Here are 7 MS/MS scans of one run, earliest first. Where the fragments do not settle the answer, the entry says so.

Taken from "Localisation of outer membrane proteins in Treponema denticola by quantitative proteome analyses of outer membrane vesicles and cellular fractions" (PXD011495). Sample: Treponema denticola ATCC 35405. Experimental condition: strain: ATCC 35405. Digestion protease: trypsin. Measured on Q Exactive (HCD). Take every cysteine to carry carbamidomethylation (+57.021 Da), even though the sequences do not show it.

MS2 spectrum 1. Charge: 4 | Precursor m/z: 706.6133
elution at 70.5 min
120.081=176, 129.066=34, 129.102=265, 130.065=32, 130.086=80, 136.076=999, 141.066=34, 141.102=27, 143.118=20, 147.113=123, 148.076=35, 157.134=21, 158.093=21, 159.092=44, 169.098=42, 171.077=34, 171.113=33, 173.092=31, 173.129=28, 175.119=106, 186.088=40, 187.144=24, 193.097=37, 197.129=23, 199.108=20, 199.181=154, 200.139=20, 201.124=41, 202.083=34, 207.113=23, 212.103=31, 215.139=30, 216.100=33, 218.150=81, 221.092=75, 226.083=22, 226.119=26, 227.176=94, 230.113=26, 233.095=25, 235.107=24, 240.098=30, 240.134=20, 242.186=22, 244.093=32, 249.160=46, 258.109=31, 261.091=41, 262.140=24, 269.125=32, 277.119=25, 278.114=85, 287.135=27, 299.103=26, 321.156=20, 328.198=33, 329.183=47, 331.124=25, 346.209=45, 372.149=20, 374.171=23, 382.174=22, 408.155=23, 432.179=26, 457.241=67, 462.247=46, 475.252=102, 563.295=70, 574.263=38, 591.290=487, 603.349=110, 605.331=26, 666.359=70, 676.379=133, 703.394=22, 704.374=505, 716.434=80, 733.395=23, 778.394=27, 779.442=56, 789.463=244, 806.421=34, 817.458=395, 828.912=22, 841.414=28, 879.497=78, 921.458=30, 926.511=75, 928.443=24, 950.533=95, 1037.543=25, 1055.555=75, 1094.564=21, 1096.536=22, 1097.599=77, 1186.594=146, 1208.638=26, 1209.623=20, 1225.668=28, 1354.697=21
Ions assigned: 147.113 -> y1 | 218.150 -> y2 | 346.209 -> y3 | 475.252 -> y4 | 603.349 -> y5 | 716.434 -> y6 | 879.497 -> y7 | 950.533 -> y8 | 1097.599 -> y9 | 1225.668 -> y10 | 1354.697 -> y11 | 778.394 -> y13^2+ | 828.912 -> y14^2+ | 921.458 -> y17^2+ | 158.093 -> b3^2+ | 462.247 -> b4 | 591.290 -> b5 | 704.374 -> b6 | 817.458 -> b7 | 1037.543 -> b9 | 1094.564 -> b10 | 129.102 -> y1-H2O | 130.086 -> y1-NH3 | 200.139 -> y2-H2O | 201.124 -> y2-NH3 | 328.198 -> y3-H2O | 329.183 -> y3-NH3 | 457.241 -> y4-H2O | 1208.638 -> y10-NH3 | 574.263 -> b5-NH3 | 563.295 -> a5 | 676.379 -> a6 | 789.463 -> a7 | 129.066 -> int GA | 173.092 -> int AT | 186.088 -> int GGA | 193.097 -> int YG-CO | 199.181 -> int LL-CO | 202.083 -> int SN | 207.113 -> int SF-CO | 212.103 -> int GAT-H2O | 216.100 -> int NE-CO | 221.092 -> int YG | 226.083 -> int NE-H2O | 227.176 -> int LL | 230.113 -> int GAT | 235.107 -> int SF | 240.098 -> int EQ-H2O | 242.186 -> int LK | 244.093 -> int NE | 258.109 -> int EQ | 277.119 -> int FE | 278.114 -> int YGG | 287.135 -> int GGAT | 331.124 -> int SNE | 372.149 -> int NEQ | 382.174 -> int FAY | 120.081 -> F immonium | 136.076 -> Y immonium
Leading candidate: RASFELLYGGATSNEQFAYLKEQAK picked at isotope +2 0.99
Modifications: none
Measured neutral mass: 2822.424 Da (M+2 peak)

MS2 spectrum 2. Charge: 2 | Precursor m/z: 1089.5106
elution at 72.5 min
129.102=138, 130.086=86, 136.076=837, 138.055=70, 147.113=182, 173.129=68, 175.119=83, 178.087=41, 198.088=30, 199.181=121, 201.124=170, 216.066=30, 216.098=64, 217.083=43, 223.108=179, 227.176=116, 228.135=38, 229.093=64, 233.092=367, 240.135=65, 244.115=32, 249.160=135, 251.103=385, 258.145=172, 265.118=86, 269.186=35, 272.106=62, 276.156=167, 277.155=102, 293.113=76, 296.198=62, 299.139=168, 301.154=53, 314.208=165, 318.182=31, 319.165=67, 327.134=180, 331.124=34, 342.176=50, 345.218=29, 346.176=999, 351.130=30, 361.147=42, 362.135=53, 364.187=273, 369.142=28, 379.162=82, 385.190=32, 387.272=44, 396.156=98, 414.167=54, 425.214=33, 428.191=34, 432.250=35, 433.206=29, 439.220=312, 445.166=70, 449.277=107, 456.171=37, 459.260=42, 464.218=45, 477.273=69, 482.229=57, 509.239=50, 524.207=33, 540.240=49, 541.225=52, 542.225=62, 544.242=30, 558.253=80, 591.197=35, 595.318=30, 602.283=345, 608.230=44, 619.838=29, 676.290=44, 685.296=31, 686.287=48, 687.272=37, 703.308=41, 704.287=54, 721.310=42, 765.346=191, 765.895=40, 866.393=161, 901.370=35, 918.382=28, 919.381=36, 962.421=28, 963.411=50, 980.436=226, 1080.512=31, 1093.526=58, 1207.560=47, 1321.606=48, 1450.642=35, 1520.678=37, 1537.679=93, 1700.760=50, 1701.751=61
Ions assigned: 147.113 -> y1 | 276.156 -> y2 | 439.220 -> y3 | 602.283 -> y4 | 765.346 -> y5 | 866.393 -> y6 | 980.436 -> y7 | 1093.526 -> y8 | 1207.560 -> y9 | 1321.606 -> y10 | 1450.642 -> y11 | 1537.679 -> y12 | 1700.760 -> y13 | 251.103 -> b2 | 364.187 -> b3 | 477.273 -> b4 | 129.102 -> y1-H2O | 130.086 -> y1-NH3 | 258.145 -> y2-H2O | 962.421 -> y7-H2O | 963.411 -> y7-NH3 | 233.092 -> b2-H2O | 346.176 -> b3-H2O | 459.260 -> b4-H2O | 223.108 -> a2 | 449.277 -> a4 | 173.129 -> int SL-CO | 198.088 -> int NT-H2O | 199.181 -> int LL-CO | 201.124 -> int SL | 216.098 -> int NT | 217.083 -> int SE | 227.176 -> int LL | 228.135 -> int NI | 229.093 -> int NN | 249.160 -> int LY-CO | 265.118 -> int TY | 277.155 -> int LY | 293.113 -> int YE | 296.198 -> int SLL-H2O | 299.139 -> int YY-CO | 314.208 -> int SLL | 327.134 -> int YY | 331.124 -> int SEN | 342.176 -> int NNI | 379.162 -> int NTY | 445.166 -> int SENN | 542.225 -> int NTYY | 136.076 -> Y immonium | 1701.751 -> y13 M+1
Leading candidate: YSLLYSENNINTYYYEK picked at isotope +1 0.99
Modifications: none
Measured neutral mass: 2177.007 Da (M+1 peak)

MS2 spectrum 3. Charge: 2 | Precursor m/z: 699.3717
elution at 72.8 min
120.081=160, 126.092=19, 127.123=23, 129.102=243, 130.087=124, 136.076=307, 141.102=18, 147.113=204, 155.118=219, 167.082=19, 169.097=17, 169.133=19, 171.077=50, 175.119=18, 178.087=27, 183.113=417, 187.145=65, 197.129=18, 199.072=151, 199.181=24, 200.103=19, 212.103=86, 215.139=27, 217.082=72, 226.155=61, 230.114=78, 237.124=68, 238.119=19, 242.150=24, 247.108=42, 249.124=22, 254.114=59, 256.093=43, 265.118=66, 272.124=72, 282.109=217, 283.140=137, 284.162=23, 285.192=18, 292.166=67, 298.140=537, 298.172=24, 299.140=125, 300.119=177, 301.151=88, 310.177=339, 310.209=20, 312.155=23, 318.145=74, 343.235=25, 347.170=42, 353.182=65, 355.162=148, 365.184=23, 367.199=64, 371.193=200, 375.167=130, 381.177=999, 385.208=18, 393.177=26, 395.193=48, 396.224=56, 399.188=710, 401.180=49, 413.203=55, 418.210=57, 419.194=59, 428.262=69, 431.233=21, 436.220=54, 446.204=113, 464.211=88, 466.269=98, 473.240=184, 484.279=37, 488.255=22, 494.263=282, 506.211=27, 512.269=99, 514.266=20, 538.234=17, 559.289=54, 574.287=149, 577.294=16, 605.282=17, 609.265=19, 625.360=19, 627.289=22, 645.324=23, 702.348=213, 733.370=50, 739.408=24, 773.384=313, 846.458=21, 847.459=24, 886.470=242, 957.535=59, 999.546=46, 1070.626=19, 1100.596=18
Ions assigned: 147.113 -> y1 | 310.177 -> y2 | 473.240 -> y3 | 574.287 -> y4 | 645.324 -> y5 | 702.348 -> y6 | 773.384 -> y7 | 886.470 -> y8 | 999.546 -> y9 | 1100.596 -> y10 | 126.092 -> b1 | 183.113 -> b2 | 298.140 -> b3 | 399.188 -> b4 | 512.269 -> b5 | 625.360 -> b6 | 129.102 -> y1-H2O | 130.087 -> y1-NH3 | 292.166 -> y2-H2O | 381.177 -> b4-H2O | 494.263 -> b5-H2O | 155.118 -> a2 | 371.193 -> a4 | 484.279 -> a5 | 187.145 -> int TL-CO | 197.129 -> int TL-H2O | 199.072 -> int DT-H2O | 200.103 -> int AGA | 212.103 -> int GAT-H2O | 215.139 -> int TL | 217.082 -> int DT | 230.114 -> int GAT | 237.124 -> int TY-CO | 242.150 -> int IAG | 247.108 -> int TY-H2O | 265.118 -> int TY | 301.151 -> int AGAT | 393.177 -> int GATY | 136.076 -> Y immonium
Leading candidate: [+26.0157]-VGDTLIAGATYYK 0.90
Modifications: an acetaldehyde adduct on the N-terminus
Precursor error: +3.6 ppm
Measured neutral mass: 1396.729 Da

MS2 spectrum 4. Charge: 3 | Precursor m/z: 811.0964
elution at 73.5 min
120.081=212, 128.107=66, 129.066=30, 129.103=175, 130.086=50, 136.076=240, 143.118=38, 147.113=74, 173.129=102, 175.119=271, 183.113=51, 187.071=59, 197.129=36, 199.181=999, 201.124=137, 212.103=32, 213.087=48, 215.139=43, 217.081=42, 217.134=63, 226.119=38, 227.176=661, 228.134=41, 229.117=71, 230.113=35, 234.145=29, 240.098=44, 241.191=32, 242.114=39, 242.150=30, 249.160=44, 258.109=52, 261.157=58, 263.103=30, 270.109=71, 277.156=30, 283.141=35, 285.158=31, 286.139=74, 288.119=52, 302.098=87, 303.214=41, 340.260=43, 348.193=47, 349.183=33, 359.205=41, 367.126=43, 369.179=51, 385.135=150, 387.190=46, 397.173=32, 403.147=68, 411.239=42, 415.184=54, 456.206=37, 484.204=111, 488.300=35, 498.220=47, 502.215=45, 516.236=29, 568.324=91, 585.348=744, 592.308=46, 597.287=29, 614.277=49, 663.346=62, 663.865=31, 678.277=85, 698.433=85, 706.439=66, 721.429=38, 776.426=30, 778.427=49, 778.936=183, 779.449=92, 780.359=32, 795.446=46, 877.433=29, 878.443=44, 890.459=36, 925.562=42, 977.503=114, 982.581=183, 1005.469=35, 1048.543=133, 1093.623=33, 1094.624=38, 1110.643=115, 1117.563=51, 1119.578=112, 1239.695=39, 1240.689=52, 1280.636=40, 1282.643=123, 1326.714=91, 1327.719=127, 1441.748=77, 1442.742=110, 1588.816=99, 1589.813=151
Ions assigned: 175.119 -> y1 | 303.214 -> y2 | 488.300 -> y4 | 585.348 -> y5 | 698.433 -> y6 | 925.562 -> y8 | 982.581 -> y9 | 1110.643 -> y10 | 1239.695 -> y11 | 1326.714 -> y12 | 663.865 -> y12^2+ | 1441.748 -> y13 | 1588.816 -> y14 | 227.176 -> b2 | 340.260 -> b3 | 568.324 -> y5-NH3 | 795.446 -> y7-NH3 | 1093.623 -> y10-NH3 | 1119.578 -> b21-NH3^2+ | 199.181 -> a2 | 173.129 -> int TV-CO | 183.113 -> int TV-H2O | 187.071 -> int GE | 201.124 -> int TV | 217.081 -> int SE | 228.134 -> int IN | 229.117 -> int ID | 230.113 -> int EQ-CO | 240.098 -> int EQ-H2O | 258.109 -> int EQ | 263.103 -> int FD | 270.109 -> int GET-H2O | 283.141 -> int PAN | 285.158 -> int GIN | 286.139 -> int IDG | 288.119 -> int GET | 302.098 -> int DGE | 348.193 -> int TVF | 387.190 -> int GETV | 403.147 -> int DGET | 411.239 -> int PANK | 415.184 -> int IDGE | 120.081 -> F immonium | 1094.624 -> y10-NH3 M+1 | 1240.689 -> y11 M+1 | 1327.719 -> y12 M+1 | 1442.742 -> y13 M+1 | 1589.813 -> y14 M+1
Leading candidate: IIIDGETVFDSEQGINIPANKR picked at isotope +2 0.99
Modifications: none
Measured neutral mass: 2430.267 Da (M+2 peak)

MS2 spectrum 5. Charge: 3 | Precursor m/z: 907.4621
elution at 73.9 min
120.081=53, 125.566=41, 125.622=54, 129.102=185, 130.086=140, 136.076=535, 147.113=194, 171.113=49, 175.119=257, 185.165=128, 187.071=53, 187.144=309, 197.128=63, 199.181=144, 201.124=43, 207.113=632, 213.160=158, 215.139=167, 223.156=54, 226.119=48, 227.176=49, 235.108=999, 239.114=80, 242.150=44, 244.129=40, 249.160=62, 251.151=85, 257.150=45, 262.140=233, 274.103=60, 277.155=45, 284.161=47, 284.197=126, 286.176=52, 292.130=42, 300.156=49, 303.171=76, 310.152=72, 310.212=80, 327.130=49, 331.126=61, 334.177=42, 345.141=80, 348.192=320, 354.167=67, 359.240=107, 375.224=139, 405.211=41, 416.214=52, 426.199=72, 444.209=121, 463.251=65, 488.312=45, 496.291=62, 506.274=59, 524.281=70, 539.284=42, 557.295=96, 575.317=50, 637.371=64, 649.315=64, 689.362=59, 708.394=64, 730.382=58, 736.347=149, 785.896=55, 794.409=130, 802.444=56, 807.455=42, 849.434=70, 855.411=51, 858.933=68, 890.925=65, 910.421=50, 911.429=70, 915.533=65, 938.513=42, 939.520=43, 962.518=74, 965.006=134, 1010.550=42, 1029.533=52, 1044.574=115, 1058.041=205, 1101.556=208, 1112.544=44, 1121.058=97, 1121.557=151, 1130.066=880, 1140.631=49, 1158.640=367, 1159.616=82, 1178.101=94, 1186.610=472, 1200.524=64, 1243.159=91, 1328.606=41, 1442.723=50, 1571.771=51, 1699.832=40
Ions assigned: 175.119 -> y1 | 359.240 -> y3 | 575.317 -> y5 | 689.362 -> y6 | 802.444 -> y7 | 915.533 -> y8 | 1044.574 -> y9 | 730.382 -> y13^2+ | 794.409 -> y14^2+ | 858.933 -> y15^2+ | 965.006 -> y17^2+ | 1029.533 -> y18^2+ | 1058.041 -> y19^2+ | 1101.556 -> y20^2+ | 1130.066 -> y21^2+ | 1186.610 -> y22^2+ | 1243.159 -> y23^2+ | 235.108 -> b2 | 348.192 -> b3 | 1442.723 -> y13-NH3 | 785.896 -> y14-NH3^2+ | 1699.832 -> y15-NH3 | 1121.058 -> y21-H2O^2+ | 1121.557 -> y21-NH3^2+ | 1178.101 -> y22-NH3^2+ | 207.113 -> a2 | 171.113 -> int IG | 185.165 -> int IV-CO | 187.071 -> int GE | 199.181 -> int II-CO | 213.160 -> int IV | 227.176 -> int II | 249.160 -> int YI-CO | 274.103 -> int SGE | 277.155 -> int YI | 284.197 -> int IIG | 300.156 -> int GEI | 331.126 -> int NSE | 444.209 -> int LNSE | 136.076 -> Y immonium
Leading candidate: AYIIGSGEIVEQGSRDEILNSEIAR picked at isotope +1 0.90
Modifications: none
Measured neutral mass: 2719.364 Da (M+1 peak)

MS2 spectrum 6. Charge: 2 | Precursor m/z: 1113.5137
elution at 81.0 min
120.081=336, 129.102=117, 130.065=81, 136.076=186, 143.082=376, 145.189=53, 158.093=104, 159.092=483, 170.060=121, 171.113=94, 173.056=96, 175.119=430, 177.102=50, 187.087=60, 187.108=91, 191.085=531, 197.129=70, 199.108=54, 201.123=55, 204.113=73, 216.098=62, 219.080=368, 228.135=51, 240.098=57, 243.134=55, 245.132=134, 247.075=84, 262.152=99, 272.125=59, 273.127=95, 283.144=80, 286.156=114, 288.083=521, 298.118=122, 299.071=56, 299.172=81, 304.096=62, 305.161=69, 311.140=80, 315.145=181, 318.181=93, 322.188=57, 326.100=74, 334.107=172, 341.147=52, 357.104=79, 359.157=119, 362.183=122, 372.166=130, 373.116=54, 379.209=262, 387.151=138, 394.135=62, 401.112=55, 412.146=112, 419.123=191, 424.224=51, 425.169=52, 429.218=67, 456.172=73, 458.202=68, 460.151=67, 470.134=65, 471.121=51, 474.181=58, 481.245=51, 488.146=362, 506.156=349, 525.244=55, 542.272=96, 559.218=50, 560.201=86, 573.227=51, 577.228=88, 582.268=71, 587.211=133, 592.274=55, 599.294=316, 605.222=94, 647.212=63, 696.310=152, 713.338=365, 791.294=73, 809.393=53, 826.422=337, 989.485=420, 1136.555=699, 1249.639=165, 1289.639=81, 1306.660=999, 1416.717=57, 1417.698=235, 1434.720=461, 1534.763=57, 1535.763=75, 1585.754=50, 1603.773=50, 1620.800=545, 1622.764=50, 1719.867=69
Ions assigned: 175.119 -> y1 | 322.188 -> y2 | 379.209 -> y3 | 542.272 -> y4 | 599.294 -> y5 | 713.338 -> y6 | 826.422 -> y7 | 989.485 -> y8 | 1136.555 -> y9 | 1249.639 -> y10 | 1306.660 -> y11 | 1434.720 -> y12 | 1620.800 -> y13 | 1719.867 -> y14 | 219.080 -> b2 | 334.107 -> b3 | 506.156 -> b5 | 605.222 -> b6 | 158.093 -> y1-NH3 | 305.161 -> y2-NH3 | 362.183 -> y3-NH3 | 525.244 -> y4-NH3 | 582.268 -> y5-NH3 | 696.310 -> y6-NH3 | 809.393 -> y7-NH3 | 1289.639 -> y11-NH3 | 1417.698 -> y12-NH3 | 1603.773 -> y13-NH3 | 373.116 -> b4-H2O | 488.146 -> b5-H2O | 587.211 -> b6-H2O | 191.085 -> a2 | 577.228 -> a6 | 171.113 -> int GI | 173.056 -> int DG | 228.135 -> int LN | 247.075 -> int MD | 272.125 -> int GDV | 283.144 -> int FY-CO | 286.156 -> int VW | 288.083 -> int DGD | 299.172 -> int QGI | 304.096 -> int MDG | 311.140 -> int FY | 315.145 -> int WQ | 318.181 -> int GIF | 372.166 -> int WQG | 387.151 -> int DGDV | 419.123 -> int MDGD | 424.224 -> int IFY | 458.202 -> int GDVW | 481.245 -> int GIFY | 120.081 -> F immonium | 136.076 -> Y immonium | 159.092 -> W immonium
Leading candidate: SMDGDVWQGIFYLNGYGFR picked at isotope +1 0.99
Modifications: none
Measured neutral mass: 2225.013 Da (M+1 peak)

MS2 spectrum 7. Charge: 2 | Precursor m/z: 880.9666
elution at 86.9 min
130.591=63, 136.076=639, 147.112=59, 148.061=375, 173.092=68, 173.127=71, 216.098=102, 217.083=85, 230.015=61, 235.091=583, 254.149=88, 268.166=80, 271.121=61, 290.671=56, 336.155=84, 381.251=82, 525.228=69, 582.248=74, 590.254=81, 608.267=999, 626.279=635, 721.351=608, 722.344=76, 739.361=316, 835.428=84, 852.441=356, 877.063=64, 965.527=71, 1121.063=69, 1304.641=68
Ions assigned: 148.061 -> y1 | 235.091 -> y2 | 525.228 -> b5 | 626.279 -> b6 | 739.361 -> b7 | 852.441 -> b8 | 965.527 -> b9 | 217.083 -> y2-H2O | 608.267 -> b6-H2O | 721.351 -> b7-H2O | 722.344 -> b7-NH3 | 835.428 -> b8-NH3 | 173.092 -> int TA | 336.155 -> int TAY | 136.076 -> Y immonium
Leading candidate: QGLEN[-17.0265]TLLLLTAYISE 0.30 or Q[-17.0265]GLENTLLLLTAYISE 0.05 or none of these 0.65
Too few site-determining ions to place the modification firmly.
Measured neutral mass: 1759.919 Da